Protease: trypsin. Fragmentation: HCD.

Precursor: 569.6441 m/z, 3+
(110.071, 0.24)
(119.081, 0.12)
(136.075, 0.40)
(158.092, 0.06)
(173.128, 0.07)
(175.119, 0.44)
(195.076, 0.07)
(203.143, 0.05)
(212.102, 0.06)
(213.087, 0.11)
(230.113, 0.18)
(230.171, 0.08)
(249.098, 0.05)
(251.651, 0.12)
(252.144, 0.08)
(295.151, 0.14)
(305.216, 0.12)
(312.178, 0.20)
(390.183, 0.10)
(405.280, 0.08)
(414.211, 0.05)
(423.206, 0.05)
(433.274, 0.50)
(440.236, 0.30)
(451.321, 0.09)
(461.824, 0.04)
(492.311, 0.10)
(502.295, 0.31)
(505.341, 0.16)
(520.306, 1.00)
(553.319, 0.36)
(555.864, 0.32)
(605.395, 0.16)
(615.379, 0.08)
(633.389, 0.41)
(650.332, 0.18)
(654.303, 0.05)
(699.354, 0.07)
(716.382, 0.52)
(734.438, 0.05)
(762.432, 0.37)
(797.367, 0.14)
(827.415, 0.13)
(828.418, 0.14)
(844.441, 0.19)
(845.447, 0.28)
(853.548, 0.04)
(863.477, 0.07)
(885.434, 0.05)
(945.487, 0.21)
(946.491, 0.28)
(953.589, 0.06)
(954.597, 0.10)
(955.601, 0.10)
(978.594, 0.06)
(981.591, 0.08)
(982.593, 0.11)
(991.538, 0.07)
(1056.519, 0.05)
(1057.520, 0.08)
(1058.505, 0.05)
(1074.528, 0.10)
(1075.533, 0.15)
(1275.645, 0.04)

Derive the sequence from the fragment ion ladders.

From precursor m/z 569.6441 and charge 3+, the neutral mass comes to 1705.910 Da.

y-ion ladder, read starting at the C-terminus, from H2O plus a proton (19.018):
y1 175.119: +156.101 = R
y2 312.178: +137.059 = H
y3 440.236: +128.058 = Q
y4 553.319: +113.083 = L/I
y5 716.382: +163.063 = Y
y6 844.441: +128.059 = Q
y7 945.487: +101.046 = T
y8 1074.528: +129.041 = E
From the final y ion to the full peptide (MH+): 632.39 = a gap, not read here

b series, read from the N-terminus, starting from a proton (1.007):
b1 433.274: +432.267 = Q with the terminal +304.21
b2 520.306: +87.032 = S
b3 633.389: +113.083 = L/I
b4 762.432: +129.043 = E
b5 863.477: +101.045 = T
b6 991.538: +128.061 = Q

The match is (+304.21)-QSLETQYLQHR (calculated mass 1705.907 Da). The ladders do not distinguish L from I.

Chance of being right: 99%
Annotated peaks:
110.071  imm H
136.075  imm Y
158.092  y1-NH3+
175.119  y1+
212.102  int TQ-H2O
230.113  int TQ
295.151  y2-NH3+
305.216  tag ion
312.178  y2+
405.280  a1+
414.211  y6-NH3++
423.206  y3-NH3+
433.274  b1+
440.236  y3+
492.311  a2+
502.295  b2-H2O+
520.306  b2+
553.319  y4+
605.395  a3+
615.379  b3-H2O+
633.389  b3+
699.354  y5-NH3+
716.382  y5+
734.438  a4+
762.432  b4+
827.415  y6-NH3+
844.441  y6+
863.477  b5+
945.487  y7+
991.538  b6+
1056.519  y8-H2O+
1074.528  y8+